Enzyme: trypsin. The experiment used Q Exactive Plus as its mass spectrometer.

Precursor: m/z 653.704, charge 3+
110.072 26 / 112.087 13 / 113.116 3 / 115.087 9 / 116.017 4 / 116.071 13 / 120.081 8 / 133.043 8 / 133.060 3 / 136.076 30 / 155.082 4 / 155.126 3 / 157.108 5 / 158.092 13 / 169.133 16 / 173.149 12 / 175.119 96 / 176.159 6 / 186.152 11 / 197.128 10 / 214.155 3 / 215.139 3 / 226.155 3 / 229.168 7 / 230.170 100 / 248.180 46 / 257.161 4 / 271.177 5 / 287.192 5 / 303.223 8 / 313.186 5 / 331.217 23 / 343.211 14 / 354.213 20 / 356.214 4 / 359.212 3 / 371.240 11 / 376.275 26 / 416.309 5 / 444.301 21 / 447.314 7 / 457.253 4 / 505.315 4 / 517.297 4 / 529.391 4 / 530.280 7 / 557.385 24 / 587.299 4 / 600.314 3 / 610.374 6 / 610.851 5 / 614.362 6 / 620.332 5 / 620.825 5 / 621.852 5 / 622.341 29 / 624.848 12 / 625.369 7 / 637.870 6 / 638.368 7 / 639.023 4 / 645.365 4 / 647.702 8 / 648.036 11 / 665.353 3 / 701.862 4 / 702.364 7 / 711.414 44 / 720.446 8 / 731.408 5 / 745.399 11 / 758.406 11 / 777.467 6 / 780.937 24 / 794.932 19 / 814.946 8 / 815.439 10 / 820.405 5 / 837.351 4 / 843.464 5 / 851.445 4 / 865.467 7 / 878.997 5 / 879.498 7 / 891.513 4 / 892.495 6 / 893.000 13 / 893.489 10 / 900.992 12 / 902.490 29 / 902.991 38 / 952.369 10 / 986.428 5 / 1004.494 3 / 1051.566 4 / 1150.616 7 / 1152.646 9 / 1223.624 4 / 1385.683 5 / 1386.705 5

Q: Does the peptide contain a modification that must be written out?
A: Modified: yes (a TMT 6/10/11-plex tag on the N-terminus).

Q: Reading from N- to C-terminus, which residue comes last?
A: R, that is, arginine.

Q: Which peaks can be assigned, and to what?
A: 175.119 is y1 +R; 371.240 is y3 +PV; 614.362 is y6 +SGV; 711.414 is y7 +P; 356.214 is y7^2+; 620.332 is y12^2+; 701.862 is y13^2+ +Y; 758.406 is y14^2+ +I; 814.946 is y15^2+ +I; 331.217 is b1 +(tmt)-T; 444.301 is b2 +I; 557.385 is b3 +I; 720.446 is b4 +Y; 777.467 is b5 +G; 891.513 is b6 +N; 624.848 is b9^2+ +SNR; 745.399 is b12^2+ +PSG; 794.932 is b13^2+ +V; 843.464 is b14^2+ +P; 893.000 is b15^2+ +V; 157.108 is y1-18; 158.092 is y1-17; 257.161 is y2-17; 354.213 is y3-17; 1051.566 is y10-17; 1385.683 is y13-17; 303.223 is a1; 416.309 is a2; 529.391 is a3; 647.702 is precursor-18^3+; 112.087 is Imm-R-17; 136.076 is Imm-Y; 230.170 is cleaved tag; 648.036 is precursor-18^3+ 13C

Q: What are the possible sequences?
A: (tmt)-TIIYGNSNRPSGVPVR - 0.99

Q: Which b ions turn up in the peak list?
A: b1, b2, b3, b4, b5, b6, b9, b12, b13, b14 and b15.

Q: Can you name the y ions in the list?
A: y1, y3, y6, y7, y12, y13, y14 and y15.